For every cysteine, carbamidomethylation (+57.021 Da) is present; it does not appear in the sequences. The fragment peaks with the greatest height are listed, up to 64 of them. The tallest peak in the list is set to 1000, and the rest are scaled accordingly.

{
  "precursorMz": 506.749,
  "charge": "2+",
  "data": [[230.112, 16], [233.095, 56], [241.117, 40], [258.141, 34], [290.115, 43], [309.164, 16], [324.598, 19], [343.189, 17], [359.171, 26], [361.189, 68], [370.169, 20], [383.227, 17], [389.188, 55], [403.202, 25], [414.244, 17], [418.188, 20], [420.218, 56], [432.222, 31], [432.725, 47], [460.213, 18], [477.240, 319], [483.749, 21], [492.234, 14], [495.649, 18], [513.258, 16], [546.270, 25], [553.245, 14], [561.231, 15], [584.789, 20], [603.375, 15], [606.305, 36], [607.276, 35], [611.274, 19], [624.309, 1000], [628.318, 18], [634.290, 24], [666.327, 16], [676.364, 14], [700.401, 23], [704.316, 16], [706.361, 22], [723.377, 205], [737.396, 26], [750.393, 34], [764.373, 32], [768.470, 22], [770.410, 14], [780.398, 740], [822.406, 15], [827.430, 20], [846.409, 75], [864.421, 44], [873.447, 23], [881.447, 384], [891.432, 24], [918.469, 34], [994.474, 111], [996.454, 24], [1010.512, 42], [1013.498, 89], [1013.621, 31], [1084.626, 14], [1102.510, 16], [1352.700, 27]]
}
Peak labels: -
Peptide call: no reliable match
Neutral mass: 1011.483 Da

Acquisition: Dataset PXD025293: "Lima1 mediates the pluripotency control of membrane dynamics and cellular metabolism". The sample was prepared from Mus musculus. Recorded for this sample: treatment: proximity-dependent biotinylation of Lima1 interactors; extract: anti-biotin antibody enrichment of biotinylated peptides. Peptides were produced with trypsin as the protease. MS/MS acquired on timsTOF Pro. Multiply charged fragments may be listed at their singly charged m/z, since the data were charge-deconvoluted.